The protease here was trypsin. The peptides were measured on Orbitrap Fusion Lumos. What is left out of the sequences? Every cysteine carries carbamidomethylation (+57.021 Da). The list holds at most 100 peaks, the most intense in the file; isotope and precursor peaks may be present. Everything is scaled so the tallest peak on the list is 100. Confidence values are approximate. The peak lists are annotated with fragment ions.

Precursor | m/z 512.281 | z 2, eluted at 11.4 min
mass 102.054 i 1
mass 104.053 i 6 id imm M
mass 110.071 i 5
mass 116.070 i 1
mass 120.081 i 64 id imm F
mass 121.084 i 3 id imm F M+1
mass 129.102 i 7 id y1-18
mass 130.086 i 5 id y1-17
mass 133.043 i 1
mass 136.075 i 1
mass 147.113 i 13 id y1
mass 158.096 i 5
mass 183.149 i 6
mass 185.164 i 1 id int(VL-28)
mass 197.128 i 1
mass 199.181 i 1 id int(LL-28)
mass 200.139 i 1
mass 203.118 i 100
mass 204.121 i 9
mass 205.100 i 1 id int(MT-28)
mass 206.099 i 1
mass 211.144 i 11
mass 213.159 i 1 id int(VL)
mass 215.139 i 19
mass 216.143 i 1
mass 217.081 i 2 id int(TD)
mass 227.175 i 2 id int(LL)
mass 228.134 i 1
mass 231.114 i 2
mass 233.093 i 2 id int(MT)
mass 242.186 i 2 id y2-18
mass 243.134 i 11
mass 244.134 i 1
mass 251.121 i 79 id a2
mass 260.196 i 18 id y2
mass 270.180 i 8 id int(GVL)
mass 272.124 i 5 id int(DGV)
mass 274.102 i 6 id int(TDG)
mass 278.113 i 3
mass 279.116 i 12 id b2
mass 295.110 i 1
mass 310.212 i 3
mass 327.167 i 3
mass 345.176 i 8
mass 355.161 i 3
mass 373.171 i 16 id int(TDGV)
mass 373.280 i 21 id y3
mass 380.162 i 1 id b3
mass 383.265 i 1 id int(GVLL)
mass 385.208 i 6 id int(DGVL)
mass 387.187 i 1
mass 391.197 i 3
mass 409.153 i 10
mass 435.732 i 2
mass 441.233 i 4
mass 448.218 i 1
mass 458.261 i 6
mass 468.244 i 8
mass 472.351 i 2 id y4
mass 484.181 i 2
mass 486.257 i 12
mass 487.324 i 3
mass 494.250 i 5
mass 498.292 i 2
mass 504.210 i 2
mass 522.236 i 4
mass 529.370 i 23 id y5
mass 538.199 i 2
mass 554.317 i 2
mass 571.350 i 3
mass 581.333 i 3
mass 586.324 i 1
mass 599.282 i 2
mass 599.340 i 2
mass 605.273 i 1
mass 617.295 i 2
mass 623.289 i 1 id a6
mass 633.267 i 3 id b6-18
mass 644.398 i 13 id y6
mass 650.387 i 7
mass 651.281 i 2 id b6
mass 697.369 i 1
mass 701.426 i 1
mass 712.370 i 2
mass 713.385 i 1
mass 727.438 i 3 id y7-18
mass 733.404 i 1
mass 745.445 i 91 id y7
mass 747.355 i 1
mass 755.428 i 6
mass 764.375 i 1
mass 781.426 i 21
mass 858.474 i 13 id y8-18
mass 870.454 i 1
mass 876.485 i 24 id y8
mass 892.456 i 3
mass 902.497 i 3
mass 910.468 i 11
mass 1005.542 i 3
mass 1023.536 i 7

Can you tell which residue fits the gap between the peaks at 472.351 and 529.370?
Spacing 57.019 -> glycine (G), residue mass 57.021.

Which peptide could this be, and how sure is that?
{"FMTDGVLLK": "99%"}

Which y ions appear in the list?
y1, y2, y3, y4, y5, y6, y7 and y8.

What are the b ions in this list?
b2, b3 and b6.